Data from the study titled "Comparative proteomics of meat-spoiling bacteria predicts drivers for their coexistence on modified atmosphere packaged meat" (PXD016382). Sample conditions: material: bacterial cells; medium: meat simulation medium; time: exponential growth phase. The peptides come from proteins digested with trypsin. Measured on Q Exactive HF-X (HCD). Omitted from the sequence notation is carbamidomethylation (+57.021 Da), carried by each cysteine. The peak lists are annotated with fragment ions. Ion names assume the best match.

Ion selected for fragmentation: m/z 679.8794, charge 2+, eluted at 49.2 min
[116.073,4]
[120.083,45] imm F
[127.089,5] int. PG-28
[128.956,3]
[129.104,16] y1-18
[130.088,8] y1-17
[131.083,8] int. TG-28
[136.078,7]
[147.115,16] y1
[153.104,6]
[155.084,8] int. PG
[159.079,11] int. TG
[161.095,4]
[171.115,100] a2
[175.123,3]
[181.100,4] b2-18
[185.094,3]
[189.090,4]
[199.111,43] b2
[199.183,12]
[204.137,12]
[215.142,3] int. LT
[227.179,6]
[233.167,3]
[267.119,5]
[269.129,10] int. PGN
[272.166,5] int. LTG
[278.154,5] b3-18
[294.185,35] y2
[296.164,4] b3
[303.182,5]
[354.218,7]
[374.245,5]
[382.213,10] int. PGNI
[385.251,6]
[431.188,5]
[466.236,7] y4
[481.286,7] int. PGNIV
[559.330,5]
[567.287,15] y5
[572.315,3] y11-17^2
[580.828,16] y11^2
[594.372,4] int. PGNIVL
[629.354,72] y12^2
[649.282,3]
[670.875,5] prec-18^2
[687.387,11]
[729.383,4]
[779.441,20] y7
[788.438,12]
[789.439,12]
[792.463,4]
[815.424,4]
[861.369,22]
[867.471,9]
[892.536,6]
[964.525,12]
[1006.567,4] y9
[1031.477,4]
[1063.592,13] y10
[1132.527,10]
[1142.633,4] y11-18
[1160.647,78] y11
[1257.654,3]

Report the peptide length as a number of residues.
13 residues in total.

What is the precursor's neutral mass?
Using (m/z − 1.00728) × 2, the mass is 1357.744 Da.

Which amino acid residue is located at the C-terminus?
It is lysine (K).

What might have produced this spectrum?
1. TPPGNIVLTGDFK | 0.99

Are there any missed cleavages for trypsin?
It has none.